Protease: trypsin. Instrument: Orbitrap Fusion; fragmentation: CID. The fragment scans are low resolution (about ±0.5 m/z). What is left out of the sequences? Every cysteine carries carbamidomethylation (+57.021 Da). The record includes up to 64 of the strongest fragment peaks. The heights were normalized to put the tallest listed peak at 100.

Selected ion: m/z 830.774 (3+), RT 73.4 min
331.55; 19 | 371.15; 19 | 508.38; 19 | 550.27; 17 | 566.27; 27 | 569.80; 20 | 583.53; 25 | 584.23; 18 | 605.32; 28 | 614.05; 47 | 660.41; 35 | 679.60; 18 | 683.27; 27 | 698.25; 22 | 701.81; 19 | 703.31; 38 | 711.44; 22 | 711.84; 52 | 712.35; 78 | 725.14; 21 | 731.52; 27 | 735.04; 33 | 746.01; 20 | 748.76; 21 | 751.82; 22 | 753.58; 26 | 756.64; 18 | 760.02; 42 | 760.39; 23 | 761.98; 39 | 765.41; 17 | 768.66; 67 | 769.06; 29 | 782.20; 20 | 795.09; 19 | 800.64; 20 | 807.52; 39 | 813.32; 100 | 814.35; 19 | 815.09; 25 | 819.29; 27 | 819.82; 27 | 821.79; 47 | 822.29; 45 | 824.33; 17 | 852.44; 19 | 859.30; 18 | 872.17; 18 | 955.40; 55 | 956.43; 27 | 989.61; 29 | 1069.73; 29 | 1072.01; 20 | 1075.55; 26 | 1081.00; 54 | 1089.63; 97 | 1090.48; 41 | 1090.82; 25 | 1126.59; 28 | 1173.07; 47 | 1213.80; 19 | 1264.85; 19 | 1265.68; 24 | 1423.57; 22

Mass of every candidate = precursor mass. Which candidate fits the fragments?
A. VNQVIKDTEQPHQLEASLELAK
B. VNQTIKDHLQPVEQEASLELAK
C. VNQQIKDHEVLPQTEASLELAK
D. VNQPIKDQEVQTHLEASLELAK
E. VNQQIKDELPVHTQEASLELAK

VNQQIKDELPVHTQEASLELAK, choice E.

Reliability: 0.99
Explained peaks:
b10^2+	583.53
y11^2+	614.05
y6	660.41
b6	711.44
y13^2+	712.35
y7	731.52
b13^2+	751.82
y14^2+	768.66
b8	955.40
b8 M+1	956.43
y19^2+	1075.55
b19^2+	1081.00
y10	1089.63
y10 M+1	1090.48
b21^2+	1173.07
b11	1264.85